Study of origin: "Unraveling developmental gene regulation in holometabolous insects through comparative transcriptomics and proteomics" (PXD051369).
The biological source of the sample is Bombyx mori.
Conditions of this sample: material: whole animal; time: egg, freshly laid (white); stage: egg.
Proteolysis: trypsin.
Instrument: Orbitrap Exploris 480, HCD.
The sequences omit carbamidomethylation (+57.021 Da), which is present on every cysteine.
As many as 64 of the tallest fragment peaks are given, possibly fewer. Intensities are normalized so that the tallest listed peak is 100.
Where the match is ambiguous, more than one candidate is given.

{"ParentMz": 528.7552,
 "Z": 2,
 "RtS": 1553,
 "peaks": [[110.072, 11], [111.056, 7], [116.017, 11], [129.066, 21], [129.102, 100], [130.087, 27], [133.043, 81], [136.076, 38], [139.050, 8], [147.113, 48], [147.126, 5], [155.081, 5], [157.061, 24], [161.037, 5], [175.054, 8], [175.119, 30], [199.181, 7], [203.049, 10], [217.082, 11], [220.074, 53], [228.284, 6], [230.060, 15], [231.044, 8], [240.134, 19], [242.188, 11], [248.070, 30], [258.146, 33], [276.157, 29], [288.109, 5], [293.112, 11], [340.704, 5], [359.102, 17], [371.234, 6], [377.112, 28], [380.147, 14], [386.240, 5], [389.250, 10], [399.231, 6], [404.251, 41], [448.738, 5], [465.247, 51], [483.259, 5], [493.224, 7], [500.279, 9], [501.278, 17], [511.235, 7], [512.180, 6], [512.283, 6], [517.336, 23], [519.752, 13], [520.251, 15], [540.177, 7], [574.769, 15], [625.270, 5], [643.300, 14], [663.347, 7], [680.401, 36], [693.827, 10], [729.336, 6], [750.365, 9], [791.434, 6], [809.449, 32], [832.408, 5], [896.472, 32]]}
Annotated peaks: 147.113 = y1, 276.157 = y2, 404.251 = y3, 517.336 = y4, 680.401 = y5, 340.704 = y5++, 809.449 = y6, 896.472 = y7, 448.738 = y7++, 248.070 = b2, 377.112 = b3, 540.177 = b4, 129.102 = y1-H2O, 130.087 = y1-NH3, 258.146 = y2-H2O, 386.240 = y3-H2O, 791.434 = y6-H2O, 230.060 = b2-H2O, 359.102 = b3-H2O, 133.043 = a1, 220.074 = a2, 512.180 = a4, 519.752 = prec-H2O++, 520.251 = prec-NH3++, 217.082 = SE internal, 242.188 = LK internal, 293.112 = EY internal, 380.147 = SEY internal, 136.076 = imm Y
Possible identities:
#1 CSEYLKEK (0.99)
Formula: C45H73N11O16S; Precursor error: +0.1 ppm; Intensity explained: 67%; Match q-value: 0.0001; Stretches of unproven order: none